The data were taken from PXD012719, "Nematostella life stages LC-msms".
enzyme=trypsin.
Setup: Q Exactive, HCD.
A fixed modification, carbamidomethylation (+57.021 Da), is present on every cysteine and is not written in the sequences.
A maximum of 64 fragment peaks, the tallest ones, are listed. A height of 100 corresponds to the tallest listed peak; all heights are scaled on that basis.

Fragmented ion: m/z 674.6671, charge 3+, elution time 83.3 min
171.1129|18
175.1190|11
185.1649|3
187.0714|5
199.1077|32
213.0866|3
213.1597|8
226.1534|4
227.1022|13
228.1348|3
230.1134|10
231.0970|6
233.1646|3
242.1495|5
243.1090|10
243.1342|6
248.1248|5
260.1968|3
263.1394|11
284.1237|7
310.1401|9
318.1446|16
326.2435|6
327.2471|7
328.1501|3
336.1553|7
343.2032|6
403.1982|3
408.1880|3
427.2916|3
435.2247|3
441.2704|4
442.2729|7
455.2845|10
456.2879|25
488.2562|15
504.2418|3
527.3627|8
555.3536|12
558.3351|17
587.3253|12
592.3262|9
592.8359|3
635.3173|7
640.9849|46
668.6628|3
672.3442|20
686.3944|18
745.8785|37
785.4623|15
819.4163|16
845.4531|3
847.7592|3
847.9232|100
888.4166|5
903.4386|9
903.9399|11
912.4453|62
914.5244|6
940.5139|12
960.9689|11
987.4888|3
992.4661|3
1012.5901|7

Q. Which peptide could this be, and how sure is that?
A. TPEGFFCSRPGLDQAIAR
Confidence: firm
Next best: n/a

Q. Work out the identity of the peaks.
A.
171.1129: a2
175.1190: y1
187.0714: internal-EG
199.1077: b2
227.1022: internal-PE
284.1237: internal-PEG
310.1401: b3-H2O
328.1501: b3
558.3351: y5
592.3262: y11^2+
640.9849: y17^3+
668.6628: parent-H2O^3+
672.3442: y12^2+
745.8785: y13^2+
819.4163: y14^2+
847.9232: y15^2+
903.4386: y16-H2O^2+
903.9399: y16-NH3^2+
912.4453: y16^2+
940.5139: y9
960.9689: y17^2+